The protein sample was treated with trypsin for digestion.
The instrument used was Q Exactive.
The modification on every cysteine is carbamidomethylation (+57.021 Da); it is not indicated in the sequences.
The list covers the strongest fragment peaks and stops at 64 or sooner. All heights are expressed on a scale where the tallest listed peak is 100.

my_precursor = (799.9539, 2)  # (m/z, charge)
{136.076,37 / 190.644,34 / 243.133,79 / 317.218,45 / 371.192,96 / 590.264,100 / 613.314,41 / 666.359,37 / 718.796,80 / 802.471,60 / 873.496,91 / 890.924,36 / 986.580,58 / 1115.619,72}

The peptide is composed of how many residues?
15 residues in total.

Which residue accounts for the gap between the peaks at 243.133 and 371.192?
The distance between the peaks is 128.059, which fits the residue mass of glutamine (Q), 128.059.

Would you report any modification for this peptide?
Modifications to report: none.

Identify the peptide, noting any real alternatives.
IEQLELASAVVELGK
Match probability: 0.99

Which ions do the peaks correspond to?
b2 (243.133); y3 (317.218); b3 (371.192); b5 (613.314); y8 (802.471); y9 (873.496); y10 (986.580); y11 (1115.619)